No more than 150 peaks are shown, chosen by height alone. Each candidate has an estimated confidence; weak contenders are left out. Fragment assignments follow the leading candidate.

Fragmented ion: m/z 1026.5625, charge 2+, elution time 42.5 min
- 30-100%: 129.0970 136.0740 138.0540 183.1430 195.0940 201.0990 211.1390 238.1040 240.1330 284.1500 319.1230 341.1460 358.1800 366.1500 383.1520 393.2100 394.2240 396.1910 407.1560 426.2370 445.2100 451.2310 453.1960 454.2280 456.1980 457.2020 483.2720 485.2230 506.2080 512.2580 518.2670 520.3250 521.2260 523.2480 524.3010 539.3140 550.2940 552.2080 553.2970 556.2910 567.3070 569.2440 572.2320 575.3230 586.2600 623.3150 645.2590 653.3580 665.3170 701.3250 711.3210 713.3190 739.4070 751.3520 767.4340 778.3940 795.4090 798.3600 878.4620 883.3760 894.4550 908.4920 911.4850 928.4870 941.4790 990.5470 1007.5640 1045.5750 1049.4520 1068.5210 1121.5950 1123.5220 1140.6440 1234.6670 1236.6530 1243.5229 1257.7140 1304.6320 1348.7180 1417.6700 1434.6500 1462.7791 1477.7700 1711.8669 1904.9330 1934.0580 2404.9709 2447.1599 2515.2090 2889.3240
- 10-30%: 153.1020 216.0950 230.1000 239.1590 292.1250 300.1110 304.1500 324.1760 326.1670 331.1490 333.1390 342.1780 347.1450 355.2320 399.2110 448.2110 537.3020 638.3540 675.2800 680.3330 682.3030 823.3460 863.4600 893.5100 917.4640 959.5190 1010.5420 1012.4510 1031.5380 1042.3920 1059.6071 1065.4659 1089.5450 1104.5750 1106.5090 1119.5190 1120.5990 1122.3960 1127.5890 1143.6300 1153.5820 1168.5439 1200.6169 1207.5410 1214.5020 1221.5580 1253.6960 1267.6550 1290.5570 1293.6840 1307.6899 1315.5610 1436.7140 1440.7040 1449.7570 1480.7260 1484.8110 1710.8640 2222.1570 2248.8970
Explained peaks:
575.32	y5
1045.58	y9
1257.71	y11
1484.81	y13
1710.86	y15
211.14	b2
342.18	b3
682.30	b6
795.41	b7
908.49	b8
1007.56	b9
1121.60	b10
1234.67	b11
1348.72	b12
1477.77	b13
911.49	b16^2
1127.59	y10-NH3
324.18	b3-H2O
665.32	b6-NH3
778.39	b7-NH3
990.55	b9-NH3
1104.58	b10-NH3
959.52	b17-NH3^2
183.14	a2
1449.76	a13
341.15	PEN internal
454.23	PENL internal
567.31	PENLL internal
569.24	PMPEN internal
Hits: {"IPMPENLLVNLNESKELV": "firm"}
PTMs: none
Formula: C91H154N22O29S
Calculated mass: 2051.0973 Da
Mass error: +6.4 ppm
Source protein: Protein transport protein Sec24A (SEC24A, O95486)
Measured neutral mass: 2051.110 Da
Order taken from the database: I1-P2, P4-E5, S14-E16, L17-V18

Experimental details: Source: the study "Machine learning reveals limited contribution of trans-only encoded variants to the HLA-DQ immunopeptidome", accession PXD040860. Species sampled: Homo sapiens. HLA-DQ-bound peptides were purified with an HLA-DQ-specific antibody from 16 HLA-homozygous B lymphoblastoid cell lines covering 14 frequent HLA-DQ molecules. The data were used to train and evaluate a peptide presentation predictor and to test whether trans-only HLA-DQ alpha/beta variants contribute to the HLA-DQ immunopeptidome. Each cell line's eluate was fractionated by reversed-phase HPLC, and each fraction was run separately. The sample: run type: fraction series; strain: IHW09013; material: HLA-homozygous B lymphoblastoid cells; medium: RPMI with 15% fetal bovine serum and sodium pyruvate; extract: HLA-DQ-bound peptides (SPVL3 antibody affinity eluate); fraction: RP-HPLC fraction 26. Take into account that no protease digestion was applied to these peptides. Tandem mass spectra were obtained on TripleTOF 5600.